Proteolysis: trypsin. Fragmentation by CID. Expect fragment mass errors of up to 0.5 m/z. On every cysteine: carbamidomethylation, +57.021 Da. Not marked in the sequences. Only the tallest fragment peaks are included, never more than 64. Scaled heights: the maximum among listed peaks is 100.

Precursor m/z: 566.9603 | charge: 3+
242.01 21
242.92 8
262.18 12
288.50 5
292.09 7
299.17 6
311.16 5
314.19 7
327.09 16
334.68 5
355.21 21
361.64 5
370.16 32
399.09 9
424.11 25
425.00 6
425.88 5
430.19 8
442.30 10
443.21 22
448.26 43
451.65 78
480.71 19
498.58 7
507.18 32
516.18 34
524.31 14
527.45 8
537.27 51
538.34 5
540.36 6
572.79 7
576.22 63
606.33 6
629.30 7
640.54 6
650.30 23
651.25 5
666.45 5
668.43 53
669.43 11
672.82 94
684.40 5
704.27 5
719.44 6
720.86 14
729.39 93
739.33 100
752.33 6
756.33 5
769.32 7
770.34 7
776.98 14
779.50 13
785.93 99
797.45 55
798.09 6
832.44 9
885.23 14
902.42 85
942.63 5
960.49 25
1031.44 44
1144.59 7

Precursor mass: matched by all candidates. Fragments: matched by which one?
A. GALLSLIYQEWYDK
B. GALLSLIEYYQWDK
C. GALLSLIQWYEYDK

Pick B, GALLSLIEYYQWDK. Totals of matched b and y ions: 14 for A, 22 for B and 14 for C.

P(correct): 99%
Fragment assignments: 262.18 (y2 +DK); 448.26 (y3 +W); 576.22 (y4 +Q); 739.33 (y5 +Y); 370.16 (y5^2); 902.42 (y6 +Y); 451.65 (y6^2); 1031.44 (y7 +E); 516.18 (y7^2); 1144.59 (y8 +I); 572.79 (y8^2); 629.30 (y9^2 +L); 672.82 (y10^2 +S); 729.39 (y11^2 +L); 785.93 (y12^2 +L); 242.01 (b3 +GAL); 355.21 (b4 +L); 442.30 (b5 +S); 668.43 (b7 +LI); 334.68 (b7^2); 797.45 (b8 +E); 399.09 (b8^2); 960.49 (b9 +Y); 480.71 (b9^2); 719.44 (b12^2 +YQW); 430.19 (y3-H2O); 779.50 (b8-H2O); 720.86 (y11-NH3^2 or y11-H2O^2); 776.98 (b13^2 or y12-H2O^2); 669.43 (b7 M+1)